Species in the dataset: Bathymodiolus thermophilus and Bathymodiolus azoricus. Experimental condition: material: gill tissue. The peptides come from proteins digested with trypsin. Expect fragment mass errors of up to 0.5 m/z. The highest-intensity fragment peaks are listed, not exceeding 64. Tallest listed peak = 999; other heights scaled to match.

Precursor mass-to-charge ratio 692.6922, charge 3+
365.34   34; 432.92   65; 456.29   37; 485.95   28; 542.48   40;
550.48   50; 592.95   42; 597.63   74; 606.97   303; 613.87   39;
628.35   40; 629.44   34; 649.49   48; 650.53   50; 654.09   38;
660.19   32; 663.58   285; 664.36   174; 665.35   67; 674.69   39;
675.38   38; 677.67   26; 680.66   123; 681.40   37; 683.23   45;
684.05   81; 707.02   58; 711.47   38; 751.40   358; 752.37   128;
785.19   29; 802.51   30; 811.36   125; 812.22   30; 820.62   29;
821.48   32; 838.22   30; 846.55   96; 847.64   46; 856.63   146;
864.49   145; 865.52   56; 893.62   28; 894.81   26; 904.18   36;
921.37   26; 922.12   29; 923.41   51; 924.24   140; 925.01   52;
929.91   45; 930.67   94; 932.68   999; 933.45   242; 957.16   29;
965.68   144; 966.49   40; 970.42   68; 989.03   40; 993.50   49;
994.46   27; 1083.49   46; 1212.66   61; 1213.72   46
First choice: VIGDAGDKVDIELSNNAFAK (confidence 99%)
Error: +0.6 ppm
Bonds covered: 12 of 19
Neutral mass: 2075.055 Da
Matched peaks: 365.34 y3; 664.36 y6; 751.40 y7; 864.49 y8; 993.50 y9; 811.36 y15 2+; 846.55 y16 2+; 932.68 y18 2+; 989.03 y19 2+; 456.29 b5; 628.35 b7; 970.42 b10; 485.95 b10 2+; 1083.49 b11; 542.48 b11 2+; 1212.66 b12; 606.97 b12 2+; 663.58 b13 2+; 707.02 b14 2+; 856.63 b17 2+; 965.68 b19 2+; 665.35 y6 13C; 752.37 y7 13C; 865.52 y8 13C; 994.46 y9 13C; 1213.72 b12 13C